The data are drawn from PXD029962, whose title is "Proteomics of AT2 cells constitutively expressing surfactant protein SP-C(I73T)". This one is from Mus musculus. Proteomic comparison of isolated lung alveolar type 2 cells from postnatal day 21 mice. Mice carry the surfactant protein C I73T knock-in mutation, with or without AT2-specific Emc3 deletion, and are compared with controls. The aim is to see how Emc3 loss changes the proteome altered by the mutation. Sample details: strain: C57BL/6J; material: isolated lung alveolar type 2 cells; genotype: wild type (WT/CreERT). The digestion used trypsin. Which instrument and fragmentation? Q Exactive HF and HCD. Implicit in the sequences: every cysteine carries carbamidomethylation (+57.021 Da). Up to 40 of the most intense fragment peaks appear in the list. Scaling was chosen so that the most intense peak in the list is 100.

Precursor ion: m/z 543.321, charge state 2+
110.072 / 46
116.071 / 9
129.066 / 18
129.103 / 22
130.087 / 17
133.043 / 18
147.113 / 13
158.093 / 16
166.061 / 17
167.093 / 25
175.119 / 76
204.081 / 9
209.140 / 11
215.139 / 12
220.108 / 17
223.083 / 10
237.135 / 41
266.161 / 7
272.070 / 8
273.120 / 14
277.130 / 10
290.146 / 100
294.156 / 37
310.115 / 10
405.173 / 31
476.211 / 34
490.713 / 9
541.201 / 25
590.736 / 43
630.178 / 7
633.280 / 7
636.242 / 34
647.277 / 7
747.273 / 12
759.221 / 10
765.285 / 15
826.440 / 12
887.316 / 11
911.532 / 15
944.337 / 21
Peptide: EIIREQGLK (90%)
Elemental formula: C47H84N14O15 | Theoretical neutral mass: 1084.6241 Da | Explained intensity: 9% | Cleavages seen: 2 of 8 | Measured neutral mass: 1084.627 Da | Residues the ladder does not order: E1-G7
Marked peaks: y1-H2O = 129.103, y1-NH3 = 130.087, y1 = 147.113, a2 = 215.139, b7 = 826.440